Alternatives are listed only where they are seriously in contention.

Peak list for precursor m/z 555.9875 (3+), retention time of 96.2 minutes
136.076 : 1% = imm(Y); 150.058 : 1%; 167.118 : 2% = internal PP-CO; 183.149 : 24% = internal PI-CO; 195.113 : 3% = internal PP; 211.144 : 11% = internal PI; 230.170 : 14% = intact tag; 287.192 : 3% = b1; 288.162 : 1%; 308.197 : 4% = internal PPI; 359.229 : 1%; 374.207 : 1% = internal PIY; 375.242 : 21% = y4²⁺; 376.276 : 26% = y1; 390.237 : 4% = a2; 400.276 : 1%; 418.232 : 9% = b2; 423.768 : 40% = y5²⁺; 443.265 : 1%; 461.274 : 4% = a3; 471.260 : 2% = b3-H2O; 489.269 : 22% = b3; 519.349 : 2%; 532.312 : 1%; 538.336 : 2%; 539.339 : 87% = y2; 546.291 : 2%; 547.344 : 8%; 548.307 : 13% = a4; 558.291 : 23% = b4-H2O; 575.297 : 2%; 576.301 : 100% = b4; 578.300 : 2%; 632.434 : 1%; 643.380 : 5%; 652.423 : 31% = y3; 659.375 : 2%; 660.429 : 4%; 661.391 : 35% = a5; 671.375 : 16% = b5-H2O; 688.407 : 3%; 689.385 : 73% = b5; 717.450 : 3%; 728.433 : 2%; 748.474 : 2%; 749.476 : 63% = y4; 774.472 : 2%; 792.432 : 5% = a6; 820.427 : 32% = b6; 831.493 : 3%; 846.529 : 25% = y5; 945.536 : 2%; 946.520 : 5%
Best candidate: [+229.1629]-GMASIMPPIYK[+229.1629] (0.99)
Modifications: a TMT 6/10/11-plex tag on the N-terminus and a TMT 6/10/11-plex tag on K11; Molecular formula: C71[13C]8H130N14[15N]2O18S2; Theoretical neutral mass: 1664.9400 Da; Order not fixed by the main ion series: none

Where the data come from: Derived from Drosophila melanogaster. The sample: run type: fraction series; strain: w1118; material: thorax (skeletal muscle), male; mixed conditions: age 1 week and 8 weeks; fraction: 14. Digest: trypsin. The instrument was Orbitrap Fusion, and the fragmentation method was HCD.